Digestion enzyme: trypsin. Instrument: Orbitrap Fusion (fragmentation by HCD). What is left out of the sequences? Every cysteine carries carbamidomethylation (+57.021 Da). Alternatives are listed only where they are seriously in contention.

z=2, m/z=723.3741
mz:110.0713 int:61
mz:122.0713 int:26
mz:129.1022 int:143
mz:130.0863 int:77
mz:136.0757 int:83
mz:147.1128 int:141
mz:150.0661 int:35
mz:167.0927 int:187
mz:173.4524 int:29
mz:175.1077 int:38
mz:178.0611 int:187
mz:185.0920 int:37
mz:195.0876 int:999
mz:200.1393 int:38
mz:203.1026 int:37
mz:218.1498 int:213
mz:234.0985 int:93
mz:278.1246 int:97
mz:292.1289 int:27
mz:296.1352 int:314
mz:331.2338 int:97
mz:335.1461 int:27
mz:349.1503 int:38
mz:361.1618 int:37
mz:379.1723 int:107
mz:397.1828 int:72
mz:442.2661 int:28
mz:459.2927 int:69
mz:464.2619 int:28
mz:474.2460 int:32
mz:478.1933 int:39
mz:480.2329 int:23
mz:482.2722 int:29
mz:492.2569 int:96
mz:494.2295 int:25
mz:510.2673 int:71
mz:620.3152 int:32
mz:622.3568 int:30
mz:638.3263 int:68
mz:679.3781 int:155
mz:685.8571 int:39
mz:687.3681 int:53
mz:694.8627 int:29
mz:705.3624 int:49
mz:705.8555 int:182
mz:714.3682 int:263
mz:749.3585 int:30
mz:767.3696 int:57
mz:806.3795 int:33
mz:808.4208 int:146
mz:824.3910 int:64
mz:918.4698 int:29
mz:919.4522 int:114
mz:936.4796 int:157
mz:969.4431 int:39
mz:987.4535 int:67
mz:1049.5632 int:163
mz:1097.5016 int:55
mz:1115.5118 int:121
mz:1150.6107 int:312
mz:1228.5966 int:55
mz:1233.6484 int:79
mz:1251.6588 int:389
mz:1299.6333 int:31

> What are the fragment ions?
ion	m/z
y1	147.1128
y2	218.1498
y3	331.2338
y4	459.2927
y5	622.3568
y6	679.3781
y7	808.4208
y8	936.4796
y9	1049.5632
y10	1150.6107
y11	1251.6588
y12++	694.8627
b2	195.0876
b3	296.1352
b4	397.1828
b5	510.2673
b6	638.3263
b7	767.3696
b8	824.3910
b9	987.4535
b9++	494.2295
b10	1115.5118
b11	1228.5966
b12	1299.6333
y1-H2O	129.1022
y1-NH3	130.0863
y2-H2O	200.1393
y4-NH3	442.2661
y8-H2O	918.4698
y8-NH3	919.4522
y11-H2O	1233.6484
y12-H2O++	685.8571
b3-H2O	278.1246
b4-H2O	379.1723
b5-H2O	492.2569
b6-H2O	620.3152
b7-H2O	749.3585
b8-H2O	806.3795
b9-H2O	969.4431
b10-H2O	1097.5016
a2	167.0927
a5	482.2722
parent-H2O++	714.3682
internal TT-CO	175.1077
internal TT-H2O	185.0920
internal TT	203.1026
internal YQ	292.1289
internal GYQ	349.1503
internal QEGY	478.1933
immonium H	110.0713
immonium Y	136.0757

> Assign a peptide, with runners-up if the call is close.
{"GHTTLQEGYQIAK": "confident"}

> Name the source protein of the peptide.
DUF1882 domain-containing protein (CFH80_01330, A0A2D3WED8, Sulfurospirillum cavolei), residues 120 to 132; number of other genes with the same peptide: 1.

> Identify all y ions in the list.
y1, y2, y3, y4, y5, y6, y7, y8, y9, y10, y11 and y12.